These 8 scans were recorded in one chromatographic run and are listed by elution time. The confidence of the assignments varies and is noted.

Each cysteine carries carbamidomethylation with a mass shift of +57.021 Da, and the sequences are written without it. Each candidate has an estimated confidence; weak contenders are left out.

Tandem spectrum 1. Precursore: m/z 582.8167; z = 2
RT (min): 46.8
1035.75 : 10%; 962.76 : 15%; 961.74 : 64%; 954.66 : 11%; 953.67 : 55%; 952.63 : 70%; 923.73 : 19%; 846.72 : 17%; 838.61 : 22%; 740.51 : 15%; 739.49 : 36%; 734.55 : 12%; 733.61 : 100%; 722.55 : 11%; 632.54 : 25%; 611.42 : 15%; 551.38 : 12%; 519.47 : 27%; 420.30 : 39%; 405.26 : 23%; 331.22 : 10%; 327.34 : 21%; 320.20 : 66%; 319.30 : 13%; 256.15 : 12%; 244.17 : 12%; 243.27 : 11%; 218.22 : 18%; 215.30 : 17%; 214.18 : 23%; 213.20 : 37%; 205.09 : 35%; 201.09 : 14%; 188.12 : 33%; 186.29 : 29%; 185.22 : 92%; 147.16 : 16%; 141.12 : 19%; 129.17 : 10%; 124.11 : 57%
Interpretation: LVNVQSDYVK
Confidence in the match: near certain
Could also be: none in contention
Bond coverage: 5 of 9; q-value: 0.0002; From protein: Thioredoxin-like fold domain-containing protein (DR_0753, Q9RWB6); Organism: Deinococcus radiodurans
Fragment annotation: 185.22 = a2, 952.63 = y8, 213.20 = b2, 739.49 = y6, 838.61 = y7, 327.34 = b3, 147.16 = y1, 740.51 = y6+i, 611.42 = y5, 129.17 = y1-H2O

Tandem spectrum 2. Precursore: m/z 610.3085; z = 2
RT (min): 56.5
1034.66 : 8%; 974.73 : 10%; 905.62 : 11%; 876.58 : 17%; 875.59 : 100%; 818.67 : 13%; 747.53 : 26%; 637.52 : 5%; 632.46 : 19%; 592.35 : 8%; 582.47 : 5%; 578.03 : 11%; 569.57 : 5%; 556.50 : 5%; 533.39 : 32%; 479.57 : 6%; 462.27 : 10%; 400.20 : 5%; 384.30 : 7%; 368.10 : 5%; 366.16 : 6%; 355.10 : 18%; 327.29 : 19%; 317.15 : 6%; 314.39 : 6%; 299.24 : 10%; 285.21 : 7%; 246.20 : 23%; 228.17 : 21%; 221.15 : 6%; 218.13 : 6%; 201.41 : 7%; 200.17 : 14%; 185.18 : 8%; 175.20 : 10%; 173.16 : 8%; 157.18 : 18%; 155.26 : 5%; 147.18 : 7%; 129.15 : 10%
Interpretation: SGTVGADVAGMVR
Confidence in the match: near certain
Could also be: none in contention
Bond coverage: 8 of 12; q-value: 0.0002; From protein: Large ribosomal subunit protein uL1 (rplA, Q9RSS8); Organism: Deinococcus radiodurans
Fragment annotation: 875.59 = y9, 533.39 = y5, 747.53 = y7, 246.20 = b3, 228.17 = b3-H2O, 327.29 = b4-H2O, 632.46 = y6, 157.18 = y1-H2O, 876.58 = y9+i, 818.67 = y8, 462.27 = y4, 974.73 = y10, 175.20 = y1, 384.30 = b5-H2O, 218.13 = a3

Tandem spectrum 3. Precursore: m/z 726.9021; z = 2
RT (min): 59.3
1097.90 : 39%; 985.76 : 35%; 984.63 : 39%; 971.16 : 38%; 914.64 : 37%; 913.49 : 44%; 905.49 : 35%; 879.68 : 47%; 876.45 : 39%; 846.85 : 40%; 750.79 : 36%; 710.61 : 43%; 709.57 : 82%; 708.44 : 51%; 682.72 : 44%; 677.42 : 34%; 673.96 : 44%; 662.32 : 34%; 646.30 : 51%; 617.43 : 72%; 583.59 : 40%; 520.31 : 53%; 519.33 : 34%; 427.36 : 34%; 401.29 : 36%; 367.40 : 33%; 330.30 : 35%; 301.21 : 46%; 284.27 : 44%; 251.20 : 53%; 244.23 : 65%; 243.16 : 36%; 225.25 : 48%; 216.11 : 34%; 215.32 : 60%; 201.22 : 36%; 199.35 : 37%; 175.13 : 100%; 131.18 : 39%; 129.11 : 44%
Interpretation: ELIIAGGHNIYPR
Confidence in the match: near certain
Could also be: none in contention
Bond coverage: 7 of 12; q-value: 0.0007; From protein: Long-chain fatty acid--CoA ligase (DR_1692, Q9RTR4); Organism: Deinococcus radiodurans
Fragment annotation: 175.13 = y1, 215.32 = a2, 225.25 = b2-H2O, 913.49 = y8, 984.63 = y9, 1097.90 = y10, 243.16 = b2, 905.49 = b9, 662.32 = y5

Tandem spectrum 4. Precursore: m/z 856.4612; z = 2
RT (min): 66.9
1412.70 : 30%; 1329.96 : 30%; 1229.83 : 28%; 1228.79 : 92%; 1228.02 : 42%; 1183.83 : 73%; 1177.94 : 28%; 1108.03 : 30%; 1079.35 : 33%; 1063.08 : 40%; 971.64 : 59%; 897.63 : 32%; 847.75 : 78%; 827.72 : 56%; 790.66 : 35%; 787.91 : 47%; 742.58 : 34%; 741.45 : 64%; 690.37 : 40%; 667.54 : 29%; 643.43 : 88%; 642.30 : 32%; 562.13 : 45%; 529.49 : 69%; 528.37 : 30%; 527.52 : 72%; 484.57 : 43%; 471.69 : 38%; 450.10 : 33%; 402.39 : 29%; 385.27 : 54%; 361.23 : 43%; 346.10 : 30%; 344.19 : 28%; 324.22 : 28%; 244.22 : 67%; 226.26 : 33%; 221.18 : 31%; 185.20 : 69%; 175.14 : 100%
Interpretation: GLMARPDGSTIEVPIR
Confidence in the match: very likely
Could also be: none in contention
Bond coverage: 6 of 15; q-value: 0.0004; From protein: DNA-directed RNA polymerase subunit beta' (rpoC, Q9RVW0); Organism: Deinococcus radiodurans
Fragment annotation: 175.14 = y1, 1228.79 = b12, 847.75 = precursor-H2O(2+), 1183.83 = y11, 529.49 = b5, 741.45 = b7, 971.64 = y9, 827.72 = y7, 385.27 = y3, 484.57 = y4, 742.58 = b7+i, 1229.83 = b12+i

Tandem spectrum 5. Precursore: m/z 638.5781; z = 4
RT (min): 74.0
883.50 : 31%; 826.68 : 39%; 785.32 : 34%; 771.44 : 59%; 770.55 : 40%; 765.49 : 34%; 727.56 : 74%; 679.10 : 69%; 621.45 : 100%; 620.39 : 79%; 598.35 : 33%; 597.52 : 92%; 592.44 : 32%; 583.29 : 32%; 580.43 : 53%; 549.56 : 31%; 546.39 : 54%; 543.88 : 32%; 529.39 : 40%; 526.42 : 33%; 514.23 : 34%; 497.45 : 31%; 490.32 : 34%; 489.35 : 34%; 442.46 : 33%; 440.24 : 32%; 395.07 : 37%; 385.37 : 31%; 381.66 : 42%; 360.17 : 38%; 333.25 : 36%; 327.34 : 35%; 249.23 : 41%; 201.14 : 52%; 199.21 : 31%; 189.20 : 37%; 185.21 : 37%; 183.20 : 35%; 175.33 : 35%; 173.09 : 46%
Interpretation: KAVLNAVESVSPDAAESLHSFSHR
Confidence in the match: very likely
Could also be: none in contention
Bond coverage: 7 of 23; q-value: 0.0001; From protein: AlgP-related protein (DR_1480, Q9RUB1); Organism: Deinococcus radiodurans
Fragment annotation: 597.52 = b6, 679.10 = y12(2+), 546.39 = y4, 770.55 = y6, 175.33 = y1, 526.42 = b5, 598.35 = b6+i, 883.50 = y7

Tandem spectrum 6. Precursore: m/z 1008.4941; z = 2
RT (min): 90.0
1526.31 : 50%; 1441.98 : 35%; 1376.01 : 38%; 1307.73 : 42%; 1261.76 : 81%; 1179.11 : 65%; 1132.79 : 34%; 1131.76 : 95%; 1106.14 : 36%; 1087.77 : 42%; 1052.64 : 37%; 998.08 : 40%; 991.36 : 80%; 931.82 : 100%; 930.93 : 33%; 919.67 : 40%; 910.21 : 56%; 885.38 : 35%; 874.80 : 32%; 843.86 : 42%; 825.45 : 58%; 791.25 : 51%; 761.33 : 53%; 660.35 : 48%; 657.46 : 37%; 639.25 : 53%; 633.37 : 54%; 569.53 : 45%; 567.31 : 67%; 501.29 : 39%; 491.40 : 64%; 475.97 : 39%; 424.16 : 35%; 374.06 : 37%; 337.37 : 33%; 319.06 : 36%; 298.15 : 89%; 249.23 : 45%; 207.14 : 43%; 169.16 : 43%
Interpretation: MPDLNAGSVEAAANTVAGTAR
Confidence in the match: toss-up
Could also be: none in contention
Fragment annotation: 1131.76 = y12, 885.38 = b9, 1132.79 = y12+i

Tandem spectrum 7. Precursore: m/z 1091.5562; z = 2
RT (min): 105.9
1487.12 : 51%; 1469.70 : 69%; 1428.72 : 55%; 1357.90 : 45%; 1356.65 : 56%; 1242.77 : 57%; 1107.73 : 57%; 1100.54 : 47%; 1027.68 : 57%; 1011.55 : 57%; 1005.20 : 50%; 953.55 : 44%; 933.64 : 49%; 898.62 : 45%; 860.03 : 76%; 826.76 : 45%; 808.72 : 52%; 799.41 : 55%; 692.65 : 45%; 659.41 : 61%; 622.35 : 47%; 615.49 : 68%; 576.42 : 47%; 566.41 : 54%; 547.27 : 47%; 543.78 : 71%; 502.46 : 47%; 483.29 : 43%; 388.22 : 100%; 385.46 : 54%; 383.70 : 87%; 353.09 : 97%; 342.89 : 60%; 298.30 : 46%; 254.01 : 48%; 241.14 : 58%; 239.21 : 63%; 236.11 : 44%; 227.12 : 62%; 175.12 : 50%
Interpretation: VLSGQDLLNAAYSLDGAM[+15.9949]TVK
Confidence in the match: very likely
Could also be: none in contention
Bond coverage: 6 of 20; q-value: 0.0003; From protein: Endonuclease MutS2 (mutS2, Q9RSZ3); Organism: Deinococcus radiodurans
Fragment annotation: 1469.70 = y14, 1242.77 = y12, 1011.55 = b10, 1356.65 = y13, 622.35 = y6, 1100.54 = y10

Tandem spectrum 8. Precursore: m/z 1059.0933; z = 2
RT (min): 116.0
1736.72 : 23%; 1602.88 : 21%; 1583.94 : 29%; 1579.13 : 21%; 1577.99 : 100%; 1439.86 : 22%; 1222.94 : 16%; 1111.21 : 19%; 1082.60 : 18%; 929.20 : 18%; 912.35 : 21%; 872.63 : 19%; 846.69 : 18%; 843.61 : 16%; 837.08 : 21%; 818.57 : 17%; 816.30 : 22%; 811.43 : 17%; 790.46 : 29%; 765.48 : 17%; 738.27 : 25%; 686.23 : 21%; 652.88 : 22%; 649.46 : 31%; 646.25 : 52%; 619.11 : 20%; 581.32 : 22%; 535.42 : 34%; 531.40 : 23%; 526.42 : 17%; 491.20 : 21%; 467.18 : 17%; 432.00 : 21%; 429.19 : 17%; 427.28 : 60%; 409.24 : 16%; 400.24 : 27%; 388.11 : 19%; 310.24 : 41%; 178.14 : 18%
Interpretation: LTLVLPTSFNVGLLNM[+15.9949]NVR
Confidence in the match: very likely
Could also be: none in contention
Bond coverage: 6 of 18; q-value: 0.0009; From protein: Extracellular solute-binding protein, family 5 (DR_1955, Q9RT14); Organism: Deinococcus radiodurans
Fragment annotation: 1577.99 = y14, 427.28 = b4, 310.24 = b3-H2O, 535.42 = y4, 649.46 = y5, 738.27 = b7, 837.08 = y15-H2O(2+), 1579.13 = y14+i, 388.11 = y3, 409.24 = b4-H2O

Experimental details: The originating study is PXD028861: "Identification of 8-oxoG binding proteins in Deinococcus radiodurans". In terms of species, the sample is from Deinococcus radiodurans R1 = ATCC 13939 = DSM 20539. The study searches for proteins in Deinococcus radiodurans that preferentially bind RNA carrying the oxidative lesion 8-oxoG. Whole-cell lysates were pulled down with biotinylated RNA oligonucleotides carrying 8-oxoG or unmodified guanine, and the bound proteins were identified by LC-MS/MS and compared between the two baits. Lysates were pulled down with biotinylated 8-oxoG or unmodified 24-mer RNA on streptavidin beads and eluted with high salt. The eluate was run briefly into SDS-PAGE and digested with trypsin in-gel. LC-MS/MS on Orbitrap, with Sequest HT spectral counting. Sample details: strain: R1 (ATCC 13939); material: whole-cell lysate; genotype: wild type; treatment: 8-oxoG-modified RNA bait; medium: TGY; time: harvested at OD600 0.8; extract: RNA affinity pull-down eluate. Cleavage enzyme: trypsin. The method of fragmentation was HCD. Fragment masses are of low resolution, good to about 0.5 m/z.